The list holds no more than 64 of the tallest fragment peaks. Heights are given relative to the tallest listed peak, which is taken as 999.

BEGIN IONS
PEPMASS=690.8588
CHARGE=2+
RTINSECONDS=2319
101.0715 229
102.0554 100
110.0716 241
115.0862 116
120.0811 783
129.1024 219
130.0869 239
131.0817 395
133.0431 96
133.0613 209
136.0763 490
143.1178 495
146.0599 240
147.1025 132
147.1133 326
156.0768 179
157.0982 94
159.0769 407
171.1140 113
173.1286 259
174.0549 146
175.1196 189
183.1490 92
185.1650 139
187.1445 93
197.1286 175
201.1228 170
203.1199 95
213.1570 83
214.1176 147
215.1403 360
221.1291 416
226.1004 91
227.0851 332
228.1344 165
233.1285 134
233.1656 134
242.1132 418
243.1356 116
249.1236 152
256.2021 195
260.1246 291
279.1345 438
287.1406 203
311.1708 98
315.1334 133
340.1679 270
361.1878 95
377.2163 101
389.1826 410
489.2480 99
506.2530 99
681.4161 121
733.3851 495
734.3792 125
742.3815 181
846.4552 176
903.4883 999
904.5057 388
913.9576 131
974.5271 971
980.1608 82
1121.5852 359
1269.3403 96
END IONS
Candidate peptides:
#1 SATFAGINLETTR - high
Chemical formula: C59H97N17O21 | Calculated monoisotopic mass: 1379.7045 Da | Precursor mass error: -1.0 ppm | Matched intensity: 40% | Bonds covered: 9 of 12 | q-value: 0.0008 | Precursor neutral mass: 1379.703 Da
Fragment ions: 175.1196: y(1); 377.2163: y(3); 506.2530: y(4); 733.3851: y(6); 846.4552: y(7); 903.4883: y(8); 974.5271: y(9); 1121.5852: y(10); 159.0769: b(2); 260.1246: b(3); 242.1132: b(3)-H2O; 389.1826: b(4)-H2O; 131.0817: a(2); 102.0554: E immonium; 120.0811: F immonium

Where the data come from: Proteins were cut into peptides with trypsin. The measurements used Q Exactive HF as the mass spectrometer and HCD for fragmentation.